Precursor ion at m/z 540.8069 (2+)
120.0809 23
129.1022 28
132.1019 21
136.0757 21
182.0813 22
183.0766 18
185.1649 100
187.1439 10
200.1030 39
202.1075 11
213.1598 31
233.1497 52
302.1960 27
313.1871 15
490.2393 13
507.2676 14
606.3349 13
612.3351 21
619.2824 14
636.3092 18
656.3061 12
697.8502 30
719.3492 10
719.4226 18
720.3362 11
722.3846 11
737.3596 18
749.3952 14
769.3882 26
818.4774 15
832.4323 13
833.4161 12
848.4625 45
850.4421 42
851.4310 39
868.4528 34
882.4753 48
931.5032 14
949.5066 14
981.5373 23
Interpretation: VLQQHLETL
How sure: 99%
Mods: none
Calculated monoisotopic mass: 1079.5975 Da
Precursor mass error: +1.6 ppm
Explained intensity: 51%
Bond coverage: 7 of 8
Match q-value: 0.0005
From protein: High mobility group protein 20A (HMG20A, Q9NP66)
Protein's organism: Homo sapiens
Order not shown by the fragments: none
Annotated peaks: 132.1019 [y1] | 233.1497 [y2] | 612.3351 [y5] | 868.4528 [y7] | 981.5373 [y8] | 213.1598 [b2] | 606.3349 [b5] | 719.4226 [b6] | 848.4625 [b7] | 949.5066 [b8] | 722.3846 [y6-H2O] | 850.4421 [y7-H2O] | 851.4310 [y7-NH3] | 931.5032 [b8-H2O] | 185.1649 [a2] | 507.2676 [internal LQQH]

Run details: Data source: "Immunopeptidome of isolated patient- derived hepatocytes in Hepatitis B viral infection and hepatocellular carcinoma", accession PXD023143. Taxonomy: Homo sapiens. Experimental condition: extract: HLA-I bound peptides (immunoprecipitation). No enzymatic digestion preceded the measurement of these peptides. Acquisition details: instrument Orbitrap Fusion Lumos, fragmentation HCD.